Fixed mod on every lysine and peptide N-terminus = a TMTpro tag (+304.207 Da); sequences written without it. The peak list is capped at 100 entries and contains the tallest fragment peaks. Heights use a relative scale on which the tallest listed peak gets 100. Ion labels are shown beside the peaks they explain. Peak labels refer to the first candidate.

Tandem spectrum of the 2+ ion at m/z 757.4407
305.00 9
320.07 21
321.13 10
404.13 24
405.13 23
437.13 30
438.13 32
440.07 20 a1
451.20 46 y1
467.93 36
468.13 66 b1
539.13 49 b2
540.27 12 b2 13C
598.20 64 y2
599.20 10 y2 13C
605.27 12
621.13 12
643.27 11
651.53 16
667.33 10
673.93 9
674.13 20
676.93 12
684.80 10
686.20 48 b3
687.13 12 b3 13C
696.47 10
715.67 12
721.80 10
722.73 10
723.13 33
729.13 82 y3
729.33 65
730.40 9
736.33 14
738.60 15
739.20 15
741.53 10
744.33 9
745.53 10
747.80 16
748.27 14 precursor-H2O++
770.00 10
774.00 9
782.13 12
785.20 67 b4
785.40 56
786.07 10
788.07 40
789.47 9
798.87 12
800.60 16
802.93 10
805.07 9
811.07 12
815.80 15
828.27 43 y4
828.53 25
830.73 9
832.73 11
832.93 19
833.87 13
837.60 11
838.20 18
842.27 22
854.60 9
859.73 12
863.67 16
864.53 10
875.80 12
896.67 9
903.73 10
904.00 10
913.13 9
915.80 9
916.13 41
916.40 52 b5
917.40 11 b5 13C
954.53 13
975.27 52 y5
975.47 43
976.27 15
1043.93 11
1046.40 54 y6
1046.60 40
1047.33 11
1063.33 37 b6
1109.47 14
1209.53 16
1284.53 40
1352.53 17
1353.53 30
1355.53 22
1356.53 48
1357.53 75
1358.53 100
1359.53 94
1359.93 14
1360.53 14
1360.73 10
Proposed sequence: YAFVMFK - 99%
Mods: only the fixed ones | Elemental formula: C62[13C]14H114N10[15N]4O15S | Monoisotopic mass: 1512.8660 Da | Precursor mass error: +0.6 ppm | Backbone bonds with an ion: 6 of 6 | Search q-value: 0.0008 | From protein: RNA-binding protein 12B (RBM12B, Q8IXT5) | Measured neutral mass: 1512.867 Da | Order taken from the database: none

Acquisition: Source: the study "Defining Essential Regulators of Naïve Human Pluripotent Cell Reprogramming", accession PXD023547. This sample is of Homo sapiens origin. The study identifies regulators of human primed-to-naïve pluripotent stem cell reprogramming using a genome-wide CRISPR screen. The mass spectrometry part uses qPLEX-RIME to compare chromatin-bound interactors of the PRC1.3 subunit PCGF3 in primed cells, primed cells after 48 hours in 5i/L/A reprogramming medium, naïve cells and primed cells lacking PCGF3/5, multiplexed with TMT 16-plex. The sample: material: pluripotent stem cell chromatin; extract: anti-PCGF3+5 chromatin immunoprecipitation (RIME). The enzyme used for digestion was trypsin. Data were collected with CID fragmentation on Orbitrap Fusion Lumos. The fragment scans are low resolution (about ±0.5 m/z).